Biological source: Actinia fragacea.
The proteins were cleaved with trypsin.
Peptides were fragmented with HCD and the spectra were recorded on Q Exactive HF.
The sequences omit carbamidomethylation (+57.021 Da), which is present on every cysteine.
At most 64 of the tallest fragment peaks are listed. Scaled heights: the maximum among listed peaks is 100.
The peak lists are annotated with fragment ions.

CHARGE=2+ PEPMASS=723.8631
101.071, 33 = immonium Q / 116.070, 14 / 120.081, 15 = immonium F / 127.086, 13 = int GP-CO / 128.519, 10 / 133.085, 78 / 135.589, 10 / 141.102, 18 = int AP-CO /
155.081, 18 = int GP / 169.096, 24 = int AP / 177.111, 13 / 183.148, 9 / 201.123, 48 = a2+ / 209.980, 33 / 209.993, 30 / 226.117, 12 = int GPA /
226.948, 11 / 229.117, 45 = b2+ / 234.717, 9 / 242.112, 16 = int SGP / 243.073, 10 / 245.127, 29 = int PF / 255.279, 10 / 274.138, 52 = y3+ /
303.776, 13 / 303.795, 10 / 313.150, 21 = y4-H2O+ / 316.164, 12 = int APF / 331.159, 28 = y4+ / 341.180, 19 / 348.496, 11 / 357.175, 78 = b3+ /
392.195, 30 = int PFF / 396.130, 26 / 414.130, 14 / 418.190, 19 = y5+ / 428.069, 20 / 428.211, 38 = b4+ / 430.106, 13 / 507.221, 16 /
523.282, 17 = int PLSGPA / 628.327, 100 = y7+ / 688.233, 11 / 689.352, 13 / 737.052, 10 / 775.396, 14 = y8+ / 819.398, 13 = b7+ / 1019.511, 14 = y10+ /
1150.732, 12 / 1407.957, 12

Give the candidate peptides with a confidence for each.
1) DIQAPFFPLSGPAS [0.99]

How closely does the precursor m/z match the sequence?
Taking 723.8668 as the calculated m/z, the error equals -5.1 ppm.

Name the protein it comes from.
Uncharacterized protein LOC116300680 isoform X1 (LOC116300680, A0A6P8IFD1, Actinia tenebrosa), residues 986 to 999.

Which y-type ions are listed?
y3, y4, y5, y7, y8 and y10.